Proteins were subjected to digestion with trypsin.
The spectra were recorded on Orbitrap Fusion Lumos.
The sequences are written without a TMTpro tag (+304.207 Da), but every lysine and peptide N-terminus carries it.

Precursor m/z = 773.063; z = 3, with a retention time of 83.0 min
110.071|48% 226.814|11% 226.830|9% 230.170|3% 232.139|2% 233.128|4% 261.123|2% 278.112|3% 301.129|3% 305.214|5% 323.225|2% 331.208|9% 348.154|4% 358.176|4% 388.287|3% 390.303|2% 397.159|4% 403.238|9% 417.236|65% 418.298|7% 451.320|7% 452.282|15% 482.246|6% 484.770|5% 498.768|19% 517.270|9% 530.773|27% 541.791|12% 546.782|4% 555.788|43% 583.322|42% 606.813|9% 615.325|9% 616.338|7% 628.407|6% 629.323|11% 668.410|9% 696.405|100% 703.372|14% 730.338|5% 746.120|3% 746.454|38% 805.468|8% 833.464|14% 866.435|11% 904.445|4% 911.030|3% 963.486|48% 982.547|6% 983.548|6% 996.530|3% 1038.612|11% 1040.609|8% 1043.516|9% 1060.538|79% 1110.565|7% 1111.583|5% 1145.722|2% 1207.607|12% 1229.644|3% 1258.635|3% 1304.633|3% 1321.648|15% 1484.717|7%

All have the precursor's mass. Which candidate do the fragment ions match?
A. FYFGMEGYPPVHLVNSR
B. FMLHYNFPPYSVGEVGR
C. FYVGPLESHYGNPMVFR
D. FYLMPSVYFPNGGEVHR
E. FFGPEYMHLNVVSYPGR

FMLHYNFPPYSVGEVGR, choice B.

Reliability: 0.99
Assignments: 110.071 is immonium H; 232.139 is y2; 233.128 is PY-28 internal; 261.123 is PY internal; 278.112 is YN internal; 301.129 is HY internal; 305.214 is cleaved tag; 331.208 is y3; 348.154 is PYS internal; 358.176 is PPY internal; 417.236 is b4^2+; 452.282 is b1; 482.246 is y9^2+; 498.768 is b5^2+; 517.270 is y5; 530.773 is y10^2+; 546.782 is b6-18^2+; 555.788 is b6^2+; 583.322 is b2; 616.338 is y6; 629.323 is b7^2+; 668.410 is a3; 696.405 is b3; 703.372 is y7; 805.468 is a4; 833.464 is b4; 866.435 is y8; 963.486 is y9; 996.530 is b5; 1043.516 is b15^2+; 1060.538 is y10; 1110.565 is b6; 1207.607 is y11; 1304.633 is y12-17; 1321.648 is y12; 1484.717 is y13